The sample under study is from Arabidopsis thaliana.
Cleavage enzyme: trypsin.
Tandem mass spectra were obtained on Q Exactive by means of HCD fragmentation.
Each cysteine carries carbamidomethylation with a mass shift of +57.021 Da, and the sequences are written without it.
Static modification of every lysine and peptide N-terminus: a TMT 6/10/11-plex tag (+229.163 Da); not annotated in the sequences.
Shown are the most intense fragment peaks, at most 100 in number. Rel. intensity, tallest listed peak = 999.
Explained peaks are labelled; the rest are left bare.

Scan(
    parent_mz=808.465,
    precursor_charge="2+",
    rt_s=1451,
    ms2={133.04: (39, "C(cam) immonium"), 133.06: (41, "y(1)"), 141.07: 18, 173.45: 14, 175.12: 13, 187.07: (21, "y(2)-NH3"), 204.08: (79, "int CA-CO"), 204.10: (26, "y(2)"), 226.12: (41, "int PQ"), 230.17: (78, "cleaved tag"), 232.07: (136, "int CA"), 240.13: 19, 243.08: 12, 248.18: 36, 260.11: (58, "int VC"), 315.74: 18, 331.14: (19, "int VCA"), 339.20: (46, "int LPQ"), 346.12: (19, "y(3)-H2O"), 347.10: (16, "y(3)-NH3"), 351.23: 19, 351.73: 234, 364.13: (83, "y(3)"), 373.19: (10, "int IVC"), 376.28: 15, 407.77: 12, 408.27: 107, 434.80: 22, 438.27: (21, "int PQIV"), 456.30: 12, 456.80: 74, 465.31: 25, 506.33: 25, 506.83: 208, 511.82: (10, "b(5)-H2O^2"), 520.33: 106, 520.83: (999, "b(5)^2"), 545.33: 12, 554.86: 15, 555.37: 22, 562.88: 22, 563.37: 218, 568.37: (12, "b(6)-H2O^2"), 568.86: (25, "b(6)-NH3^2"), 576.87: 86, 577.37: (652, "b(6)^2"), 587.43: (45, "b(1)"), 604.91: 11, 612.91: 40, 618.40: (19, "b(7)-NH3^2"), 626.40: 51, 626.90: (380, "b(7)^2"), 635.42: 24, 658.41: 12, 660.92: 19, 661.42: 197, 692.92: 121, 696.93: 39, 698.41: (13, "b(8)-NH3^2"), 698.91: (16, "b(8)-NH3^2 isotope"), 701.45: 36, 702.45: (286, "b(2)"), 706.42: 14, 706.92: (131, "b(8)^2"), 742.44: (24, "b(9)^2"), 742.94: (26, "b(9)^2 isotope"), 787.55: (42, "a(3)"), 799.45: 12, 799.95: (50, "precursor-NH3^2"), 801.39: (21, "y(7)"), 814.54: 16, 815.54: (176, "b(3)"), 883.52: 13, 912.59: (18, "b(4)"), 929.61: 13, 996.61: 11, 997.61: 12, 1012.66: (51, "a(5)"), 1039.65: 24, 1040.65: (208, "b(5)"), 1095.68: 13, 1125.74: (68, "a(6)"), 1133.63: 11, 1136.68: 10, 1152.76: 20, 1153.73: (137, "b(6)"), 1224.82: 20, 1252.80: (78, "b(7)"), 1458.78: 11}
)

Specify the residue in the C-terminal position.
Residue: asparagine (N).

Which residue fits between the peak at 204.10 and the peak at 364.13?
A difference of 160.03 is observed; it matches cysteine (C) with carbamidomethylation, residue mass 160.03.

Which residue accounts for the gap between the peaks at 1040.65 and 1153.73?
The separation is 113.08, consistent with leucine or isoleucine (L/I) at residue mass 113.08.

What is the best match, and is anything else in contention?
KDLPQIVCAN - 99%

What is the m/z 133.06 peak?
You are looking at y(1) at m/z 133.06, which corresponds to the last residue (N), charge 1+.

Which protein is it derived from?
Transmembrane protein (AN1_LOCUS21006, A0A654FXJ4), residues 107 to 116 (shared; other genes: 1).